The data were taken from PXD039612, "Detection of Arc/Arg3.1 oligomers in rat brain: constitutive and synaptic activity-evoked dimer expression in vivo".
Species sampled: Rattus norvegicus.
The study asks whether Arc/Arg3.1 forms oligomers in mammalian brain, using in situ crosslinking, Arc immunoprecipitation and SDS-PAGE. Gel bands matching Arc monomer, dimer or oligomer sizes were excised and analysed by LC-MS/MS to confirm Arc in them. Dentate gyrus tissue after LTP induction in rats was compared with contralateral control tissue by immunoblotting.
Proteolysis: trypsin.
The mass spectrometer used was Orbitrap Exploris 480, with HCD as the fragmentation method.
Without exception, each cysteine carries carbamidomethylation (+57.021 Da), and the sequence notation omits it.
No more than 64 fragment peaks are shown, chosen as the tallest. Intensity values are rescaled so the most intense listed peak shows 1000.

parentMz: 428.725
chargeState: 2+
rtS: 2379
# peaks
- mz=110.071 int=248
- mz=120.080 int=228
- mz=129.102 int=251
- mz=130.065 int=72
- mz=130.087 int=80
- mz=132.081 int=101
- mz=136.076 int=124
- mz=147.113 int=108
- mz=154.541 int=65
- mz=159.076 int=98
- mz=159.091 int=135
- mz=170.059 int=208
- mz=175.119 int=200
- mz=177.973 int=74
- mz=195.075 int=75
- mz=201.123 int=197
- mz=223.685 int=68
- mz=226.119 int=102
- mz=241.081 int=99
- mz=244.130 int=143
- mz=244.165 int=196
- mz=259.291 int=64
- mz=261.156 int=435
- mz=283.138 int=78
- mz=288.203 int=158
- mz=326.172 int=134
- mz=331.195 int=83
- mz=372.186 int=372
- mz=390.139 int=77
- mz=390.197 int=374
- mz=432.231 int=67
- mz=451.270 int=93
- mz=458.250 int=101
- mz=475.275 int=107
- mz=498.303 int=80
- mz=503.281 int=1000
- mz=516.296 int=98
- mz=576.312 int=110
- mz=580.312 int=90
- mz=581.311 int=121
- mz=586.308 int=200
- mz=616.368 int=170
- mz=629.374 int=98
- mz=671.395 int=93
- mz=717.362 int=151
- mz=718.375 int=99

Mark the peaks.
* 147.11 = y1
* 261.16 = y2
* 390.20 = y3
* 503.28 = y4
* 616.37 = y5
* 241.08 = b2
* 129.10 = y1-H2O
* 130.09 = y1-NH3
* 244.13 = y2-NH3
* 372.19 = y3-H2O
* 326.17 = a3

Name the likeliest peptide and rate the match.
(-17.03)-QEILENK
Confidence: very strong, 99%
Lower-ranked matches: -

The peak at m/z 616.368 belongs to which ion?
Identity of m/z 616.368: y5 - the last 5 residues (ILENK), charge 1+.

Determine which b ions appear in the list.
b2.

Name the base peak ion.
Peak at m/z 503.281, assigned y4: the last 4 residues (LENK), charge 1+.